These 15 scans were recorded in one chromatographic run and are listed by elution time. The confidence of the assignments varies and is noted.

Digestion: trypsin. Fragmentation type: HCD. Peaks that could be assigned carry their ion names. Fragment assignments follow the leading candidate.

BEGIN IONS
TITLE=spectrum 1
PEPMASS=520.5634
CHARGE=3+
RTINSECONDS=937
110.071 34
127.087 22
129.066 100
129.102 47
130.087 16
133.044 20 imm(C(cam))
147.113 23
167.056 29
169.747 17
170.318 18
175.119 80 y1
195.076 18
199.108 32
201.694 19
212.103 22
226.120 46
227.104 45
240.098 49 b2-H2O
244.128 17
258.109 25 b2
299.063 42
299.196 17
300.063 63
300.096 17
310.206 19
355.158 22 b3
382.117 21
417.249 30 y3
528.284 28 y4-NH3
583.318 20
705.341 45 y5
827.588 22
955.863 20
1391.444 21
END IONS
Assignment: EQPEQNEC[Carbamidomethyl]QLER, probability 0.85
Mods: carbamidomethylation on C8
Calculated mass: 1558.6682 Da
Mass error: +0.1 ppm
Intensity explained: 28%

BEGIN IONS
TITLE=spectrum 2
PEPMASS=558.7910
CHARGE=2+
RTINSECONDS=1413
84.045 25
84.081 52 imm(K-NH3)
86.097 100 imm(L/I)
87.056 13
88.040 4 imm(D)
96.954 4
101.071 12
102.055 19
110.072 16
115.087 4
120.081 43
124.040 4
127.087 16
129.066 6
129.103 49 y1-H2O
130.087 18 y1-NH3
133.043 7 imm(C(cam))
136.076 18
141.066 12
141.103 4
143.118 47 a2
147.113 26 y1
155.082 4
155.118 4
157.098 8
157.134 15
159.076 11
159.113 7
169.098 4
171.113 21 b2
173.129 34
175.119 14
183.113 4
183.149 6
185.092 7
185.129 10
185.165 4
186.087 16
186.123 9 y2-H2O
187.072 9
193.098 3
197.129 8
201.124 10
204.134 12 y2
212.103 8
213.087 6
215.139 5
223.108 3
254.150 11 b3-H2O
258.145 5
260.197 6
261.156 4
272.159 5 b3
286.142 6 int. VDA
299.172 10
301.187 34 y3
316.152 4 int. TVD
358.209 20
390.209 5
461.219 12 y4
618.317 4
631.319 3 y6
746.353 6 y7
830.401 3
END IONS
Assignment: GITVDAVC[Carbamidomethyl]PGK, probability 0.99
Mods: carbamidomethylation on C8
Calculated mass: 1115.5645 Da
Mass error: +2.6 ppm
Intensity explained: 49%
Specificity: one end was not made by the enzyme

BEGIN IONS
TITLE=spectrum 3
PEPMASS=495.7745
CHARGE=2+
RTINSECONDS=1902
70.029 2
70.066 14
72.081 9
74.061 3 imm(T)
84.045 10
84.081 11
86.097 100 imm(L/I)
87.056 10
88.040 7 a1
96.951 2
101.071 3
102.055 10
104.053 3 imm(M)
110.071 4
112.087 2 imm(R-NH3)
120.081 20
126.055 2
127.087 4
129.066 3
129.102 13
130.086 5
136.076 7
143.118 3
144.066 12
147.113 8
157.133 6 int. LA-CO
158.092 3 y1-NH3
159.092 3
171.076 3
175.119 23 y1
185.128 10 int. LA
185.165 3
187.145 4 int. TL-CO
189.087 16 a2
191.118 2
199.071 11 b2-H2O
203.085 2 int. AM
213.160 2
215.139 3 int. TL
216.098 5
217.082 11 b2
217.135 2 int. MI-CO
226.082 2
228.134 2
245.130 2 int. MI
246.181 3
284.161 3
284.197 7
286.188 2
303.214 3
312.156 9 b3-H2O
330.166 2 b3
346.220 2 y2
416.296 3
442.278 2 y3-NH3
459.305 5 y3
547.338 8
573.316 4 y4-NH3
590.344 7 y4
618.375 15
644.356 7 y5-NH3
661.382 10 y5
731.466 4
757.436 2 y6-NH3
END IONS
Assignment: DTLAMIK[Carbamyl]R, probability 0.75

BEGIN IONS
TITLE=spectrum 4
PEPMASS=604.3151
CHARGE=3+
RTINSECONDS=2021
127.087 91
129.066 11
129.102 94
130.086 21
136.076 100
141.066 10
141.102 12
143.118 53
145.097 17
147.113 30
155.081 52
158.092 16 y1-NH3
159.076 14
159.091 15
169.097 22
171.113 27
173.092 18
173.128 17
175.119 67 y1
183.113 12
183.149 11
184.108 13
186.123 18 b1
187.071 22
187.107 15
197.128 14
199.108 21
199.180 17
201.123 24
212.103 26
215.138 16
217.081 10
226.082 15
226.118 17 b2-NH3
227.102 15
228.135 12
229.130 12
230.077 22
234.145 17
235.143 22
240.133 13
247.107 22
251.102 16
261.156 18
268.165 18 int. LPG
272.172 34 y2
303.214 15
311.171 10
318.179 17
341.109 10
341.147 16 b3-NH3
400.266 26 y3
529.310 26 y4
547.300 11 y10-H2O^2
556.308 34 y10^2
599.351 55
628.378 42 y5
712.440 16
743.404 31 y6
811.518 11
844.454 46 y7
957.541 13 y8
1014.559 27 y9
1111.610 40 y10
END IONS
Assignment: [Carbamidomethyl]-KGDNDLPGLTDVEKPR, probability 0.55; alternatively K[Carbamidomethyl]GDNDLPGLTDVEKPR, probability 0.05; alternatively KGD[Carbamidomethyl]NDLPGLTDVEKPR, probability 0.05

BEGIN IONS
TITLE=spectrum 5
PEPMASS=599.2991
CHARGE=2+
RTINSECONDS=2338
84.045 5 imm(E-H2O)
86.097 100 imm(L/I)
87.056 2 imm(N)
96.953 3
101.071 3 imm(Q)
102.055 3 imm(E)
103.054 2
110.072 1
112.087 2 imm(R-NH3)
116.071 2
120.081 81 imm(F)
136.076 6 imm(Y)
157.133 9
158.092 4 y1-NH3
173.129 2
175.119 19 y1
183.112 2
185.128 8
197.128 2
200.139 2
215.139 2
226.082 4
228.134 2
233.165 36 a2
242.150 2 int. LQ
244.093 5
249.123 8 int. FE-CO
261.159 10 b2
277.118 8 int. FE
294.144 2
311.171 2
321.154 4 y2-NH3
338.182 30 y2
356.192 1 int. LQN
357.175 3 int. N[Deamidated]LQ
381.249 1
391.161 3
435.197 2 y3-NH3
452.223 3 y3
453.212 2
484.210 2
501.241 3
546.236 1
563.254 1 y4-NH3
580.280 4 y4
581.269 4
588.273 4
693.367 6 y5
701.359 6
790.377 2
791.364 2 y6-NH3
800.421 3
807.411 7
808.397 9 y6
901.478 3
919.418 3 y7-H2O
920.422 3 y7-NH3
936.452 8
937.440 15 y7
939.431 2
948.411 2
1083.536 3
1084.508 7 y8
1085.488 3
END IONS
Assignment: IFEN[Deamidated]LQNYR, probability 0.50; alternatively LFEN[Deamidated]LQNYR, probability 0.50

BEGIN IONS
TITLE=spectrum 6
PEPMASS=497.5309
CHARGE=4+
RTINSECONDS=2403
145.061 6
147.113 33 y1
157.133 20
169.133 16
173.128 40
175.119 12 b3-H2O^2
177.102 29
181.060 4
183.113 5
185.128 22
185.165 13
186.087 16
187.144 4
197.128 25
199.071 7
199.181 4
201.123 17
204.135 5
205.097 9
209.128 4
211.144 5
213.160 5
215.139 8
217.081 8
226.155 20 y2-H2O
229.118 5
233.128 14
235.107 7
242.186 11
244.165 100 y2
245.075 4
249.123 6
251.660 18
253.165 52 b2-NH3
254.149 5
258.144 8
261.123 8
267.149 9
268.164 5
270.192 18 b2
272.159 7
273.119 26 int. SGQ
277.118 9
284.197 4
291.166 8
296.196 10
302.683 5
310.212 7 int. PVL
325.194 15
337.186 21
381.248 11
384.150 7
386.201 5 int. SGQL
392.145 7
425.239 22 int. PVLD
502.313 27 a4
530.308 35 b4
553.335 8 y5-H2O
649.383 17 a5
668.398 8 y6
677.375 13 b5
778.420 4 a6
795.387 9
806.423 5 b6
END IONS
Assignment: LRPYFESGQLKPVLDPK, probability 0.90
Mods: none
Calculated mass: 1986.0938 Da
Mass error: +0.3 ppm
Intensity explained: 46%

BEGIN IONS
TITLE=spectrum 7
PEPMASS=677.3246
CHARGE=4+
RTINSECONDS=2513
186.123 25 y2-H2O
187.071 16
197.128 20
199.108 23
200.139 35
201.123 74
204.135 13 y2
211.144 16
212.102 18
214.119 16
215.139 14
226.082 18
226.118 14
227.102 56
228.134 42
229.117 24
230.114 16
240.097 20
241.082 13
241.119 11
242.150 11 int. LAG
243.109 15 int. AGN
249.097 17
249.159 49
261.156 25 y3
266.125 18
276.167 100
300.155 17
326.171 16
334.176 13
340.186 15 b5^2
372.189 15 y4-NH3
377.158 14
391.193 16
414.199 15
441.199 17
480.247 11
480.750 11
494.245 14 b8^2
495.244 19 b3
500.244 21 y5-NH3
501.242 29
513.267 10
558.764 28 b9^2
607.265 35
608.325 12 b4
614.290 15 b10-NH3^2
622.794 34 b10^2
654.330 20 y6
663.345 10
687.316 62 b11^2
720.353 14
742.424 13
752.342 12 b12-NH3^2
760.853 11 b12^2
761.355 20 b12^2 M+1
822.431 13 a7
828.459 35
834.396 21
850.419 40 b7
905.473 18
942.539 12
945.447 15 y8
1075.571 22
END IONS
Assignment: [Formyl]-RFYLAGNHEQEFLQYQHQQGGK, probability 0.70

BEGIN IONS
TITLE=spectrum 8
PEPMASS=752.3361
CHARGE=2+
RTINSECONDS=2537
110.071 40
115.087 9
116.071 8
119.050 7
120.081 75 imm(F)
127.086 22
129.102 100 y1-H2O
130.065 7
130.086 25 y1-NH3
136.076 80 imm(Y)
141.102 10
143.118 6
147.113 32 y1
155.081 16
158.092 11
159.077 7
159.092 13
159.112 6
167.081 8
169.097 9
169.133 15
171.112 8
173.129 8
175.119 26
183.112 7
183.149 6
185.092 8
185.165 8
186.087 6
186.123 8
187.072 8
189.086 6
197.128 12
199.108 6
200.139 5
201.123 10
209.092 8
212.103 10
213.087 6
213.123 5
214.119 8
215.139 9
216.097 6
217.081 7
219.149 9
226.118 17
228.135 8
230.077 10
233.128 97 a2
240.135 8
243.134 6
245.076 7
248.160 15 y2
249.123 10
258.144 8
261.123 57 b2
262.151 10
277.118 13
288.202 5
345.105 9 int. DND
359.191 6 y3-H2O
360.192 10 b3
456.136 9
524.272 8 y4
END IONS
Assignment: PYVFEDNDFETK, probability 0.65

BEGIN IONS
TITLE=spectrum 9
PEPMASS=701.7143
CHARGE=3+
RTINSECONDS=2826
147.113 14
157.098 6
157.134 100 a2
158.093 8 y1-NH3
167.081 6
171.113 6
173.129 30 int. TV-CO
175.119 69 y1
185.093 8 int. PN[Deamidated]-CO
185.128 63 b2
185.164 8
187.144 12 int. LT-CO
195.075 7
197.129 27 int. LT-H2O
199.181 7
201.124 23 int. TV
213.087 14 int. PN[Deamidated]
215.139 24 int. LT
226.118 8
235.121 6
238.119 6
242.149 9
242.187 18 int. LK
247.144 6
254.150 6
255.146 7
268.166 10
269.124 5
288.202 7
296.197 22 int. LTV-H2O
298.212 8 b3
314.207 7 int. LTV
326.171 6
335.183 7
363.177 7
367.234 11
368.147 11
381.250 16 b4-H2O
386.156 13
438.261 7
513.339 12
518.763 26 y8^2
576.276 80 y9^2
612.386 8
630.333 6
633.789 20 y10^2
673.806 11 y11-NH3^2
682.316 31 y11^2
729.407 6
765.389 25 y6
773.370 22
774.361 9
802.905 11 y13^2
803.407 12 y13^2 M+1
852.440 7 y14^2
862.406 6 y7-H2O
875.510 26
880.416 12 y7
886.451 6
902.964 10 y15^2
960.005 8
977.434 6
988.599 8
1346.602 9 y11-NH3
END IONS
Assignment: AILTVLKPN[Deamidated]DRDSFNLER with an M+1 precursor, probability 0.85
Mods: deamidation on N9
Calculated mass: 2101.1168 Da
Intensity explained: 70%

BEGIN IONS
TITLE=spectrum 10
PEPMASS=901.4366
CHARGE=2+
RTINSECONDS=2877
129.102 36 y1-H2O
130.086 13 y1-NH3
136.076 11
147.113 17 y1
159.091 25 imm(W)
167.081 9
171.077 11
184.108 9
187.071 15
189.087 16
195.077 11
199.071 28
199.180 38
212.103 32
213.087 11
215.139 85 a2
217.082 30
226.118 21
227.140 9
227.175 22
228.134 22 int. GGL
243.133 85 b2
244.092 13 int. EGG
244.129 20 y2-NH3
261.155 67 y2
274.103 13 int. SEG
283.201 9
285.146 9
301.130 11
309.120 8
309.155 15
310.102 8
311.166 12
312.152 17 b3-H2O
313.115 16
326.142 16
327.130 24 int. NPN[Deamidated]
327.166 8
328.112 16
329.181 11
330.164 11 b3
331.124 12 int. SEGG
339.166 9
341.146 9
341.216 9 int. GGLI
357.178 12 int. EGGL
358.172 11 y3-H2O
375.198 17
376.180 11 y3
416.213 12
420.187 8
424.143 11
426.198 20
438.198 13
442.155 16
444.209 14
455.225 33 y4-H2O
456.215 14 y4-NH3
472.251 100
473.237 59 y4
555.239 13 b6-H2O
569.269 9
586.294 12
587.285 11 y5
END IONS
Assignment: IESEGGLIETWNPN[Deamidated]NK, probability 0.25; alternatively IESEGGLIETWN[Deamidated]PNNK, probability 0.20; alternatively IESEGGLIETWNPNNK with an M+1 precursor, probability 0.15

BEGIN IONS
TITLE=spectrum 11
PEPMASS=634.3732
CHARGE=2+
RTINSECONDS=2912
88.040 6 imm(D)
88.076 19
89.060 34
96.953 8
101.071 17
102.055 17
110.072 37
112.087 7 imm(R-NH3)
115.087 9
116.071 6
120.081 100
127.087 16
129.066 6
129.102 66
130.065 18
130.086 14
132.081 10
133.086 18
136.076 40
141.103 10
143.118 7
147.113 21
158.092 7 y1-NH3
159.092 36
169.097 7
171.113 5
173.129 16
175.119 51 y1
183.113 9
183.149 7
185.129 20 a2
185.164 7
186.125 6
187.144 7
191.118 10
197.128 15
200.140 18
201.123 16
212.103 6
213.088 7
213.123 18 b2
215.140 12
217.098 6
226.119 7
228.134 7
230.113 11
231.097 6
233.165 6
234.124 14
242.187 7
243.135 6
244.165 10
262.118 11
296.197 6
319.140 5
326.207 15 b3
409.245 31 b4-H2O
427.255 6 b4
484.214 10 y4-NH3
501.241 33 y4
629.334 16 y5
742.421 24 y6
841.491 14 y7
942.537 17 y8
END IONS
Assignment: [Formyl]-AILTVLKPNDR, probability 0.80

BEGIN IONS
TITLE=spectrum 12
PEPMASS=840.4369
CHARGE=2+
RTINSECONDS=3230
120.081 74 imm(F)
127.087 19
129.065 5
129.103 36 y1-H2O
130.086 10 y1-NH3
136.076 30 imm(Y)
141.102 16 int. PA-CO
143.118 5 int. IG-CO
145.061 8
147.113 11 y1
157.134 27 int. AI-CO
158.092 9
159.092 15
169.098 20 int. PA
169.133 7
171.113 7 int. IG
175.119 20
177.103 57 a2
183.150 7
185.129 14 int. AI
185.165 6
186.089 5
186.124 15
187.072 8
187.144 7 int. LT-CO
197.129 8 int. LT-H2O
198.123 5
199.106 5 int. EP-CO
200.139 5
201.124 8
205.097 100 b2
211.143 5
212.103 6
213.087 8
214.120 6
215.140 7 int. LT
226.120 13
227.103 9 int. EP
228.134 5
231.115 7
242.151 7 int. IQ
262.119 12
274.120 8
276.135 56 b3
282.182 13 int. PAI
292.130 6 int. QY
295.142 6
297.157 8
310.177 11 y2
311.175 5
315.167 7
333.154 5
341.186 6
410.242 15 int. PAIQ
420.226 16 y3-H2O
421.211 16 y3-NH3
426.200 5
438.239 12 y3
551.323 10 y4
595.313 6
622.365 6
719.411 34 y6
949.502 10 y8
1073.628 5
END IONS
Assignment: GFAIGN[Deamidated]GLTEPAIQYK, probability 0.90
Mods: deamidation on N6
Calculated mass: 1678.8566 Da
Mass error: +1.6 ppm
Intensity explained: 70%

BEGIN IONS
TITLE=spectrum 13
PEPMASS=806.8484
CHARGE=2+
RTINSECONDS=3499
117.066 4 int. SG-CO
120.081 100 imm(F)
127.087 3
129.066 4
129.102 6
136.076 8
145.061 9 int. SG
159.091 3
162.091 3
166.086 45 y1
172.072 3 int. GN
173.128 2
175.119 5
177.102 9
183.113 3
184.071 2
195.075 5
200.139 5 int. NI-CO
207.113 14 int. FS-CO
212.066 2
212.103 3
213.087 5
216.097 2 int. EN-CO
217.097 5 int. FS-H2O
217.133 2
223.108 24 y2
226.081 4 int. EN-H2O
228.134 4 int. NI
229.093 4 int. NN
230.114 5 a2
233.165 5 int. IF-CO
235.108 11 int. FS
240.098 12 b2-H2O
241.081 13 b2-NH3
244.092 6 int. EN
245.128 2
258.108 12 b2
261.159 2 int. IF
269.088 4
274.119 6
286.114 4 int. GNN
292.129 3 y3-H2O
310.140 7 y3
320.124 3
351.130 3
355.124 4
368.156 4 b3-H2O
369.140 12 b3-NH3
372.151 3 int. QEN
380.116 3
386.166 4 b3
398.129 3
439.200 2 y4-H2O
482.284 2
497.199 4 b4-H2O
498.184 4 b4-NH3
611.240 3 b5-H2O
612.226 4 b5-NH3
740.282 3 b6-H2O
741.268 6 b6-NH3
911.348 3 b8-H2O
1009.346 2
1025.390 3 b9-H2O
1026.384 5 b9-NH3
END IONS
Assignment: QEQENEGNNIFSGF, probability 0.90
Mods: none
Calculated mass: 1611.6801 Da
Mass error: +1.3 ppm
Intensity explained: 79%
Specificity: one end was not made by the enzyme

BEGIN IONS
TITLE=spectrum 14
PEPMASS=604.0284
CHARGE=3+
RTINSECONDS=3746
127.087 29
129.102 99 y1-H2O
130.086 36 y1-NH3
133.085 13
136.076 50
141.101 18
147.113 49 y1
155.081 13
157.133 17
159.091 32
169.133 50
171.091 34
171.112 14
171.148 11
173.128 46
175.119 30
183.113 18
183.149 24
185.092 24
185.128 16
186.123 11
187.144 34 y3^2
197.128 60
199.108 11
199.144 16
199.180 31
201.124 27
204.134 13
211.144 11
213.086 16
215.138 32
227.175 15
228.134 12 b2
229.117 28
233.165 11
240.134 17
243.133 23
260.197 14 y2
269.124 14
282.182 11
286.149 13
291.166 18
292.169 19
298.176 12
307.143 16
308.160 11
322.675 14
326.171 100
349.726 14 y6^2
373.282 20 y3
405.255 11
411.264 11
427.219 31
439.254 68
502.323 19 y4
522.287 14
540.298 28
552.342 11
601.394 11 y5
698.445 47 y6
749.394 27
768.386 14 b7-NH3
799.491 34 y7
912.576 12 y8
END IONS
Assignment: INK[Carbamyl]GTVEIITPVELIK, probability 0.85
Mods: carbamylation on K3
Calculated mass: 1809.0612 Da
Mass error: +1.2 ppm
Intensity explained: 26%

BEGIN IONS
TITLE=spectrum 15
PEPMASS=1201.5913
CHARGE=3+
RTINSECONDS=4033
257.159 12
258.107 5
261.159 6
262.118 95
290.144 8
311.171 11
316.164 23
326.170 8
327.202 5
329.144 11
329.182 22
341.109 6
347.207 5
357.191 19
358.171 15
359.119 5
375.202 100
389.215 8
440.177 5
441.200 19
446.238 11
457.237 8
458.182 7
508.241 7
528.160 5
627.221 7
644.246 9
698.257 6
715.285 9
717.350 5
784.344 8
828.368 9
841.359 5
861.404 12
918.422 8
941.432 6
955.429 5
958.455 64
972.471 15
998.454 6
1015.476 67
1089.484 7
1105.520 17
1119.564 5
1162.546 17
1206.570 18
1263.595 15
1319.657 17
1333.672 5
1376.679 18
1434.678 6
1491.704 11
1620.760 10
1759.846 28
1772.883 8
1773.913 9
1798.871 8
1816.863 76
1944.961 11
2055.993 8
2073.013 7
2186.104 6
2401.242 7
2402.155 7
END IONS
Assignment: none found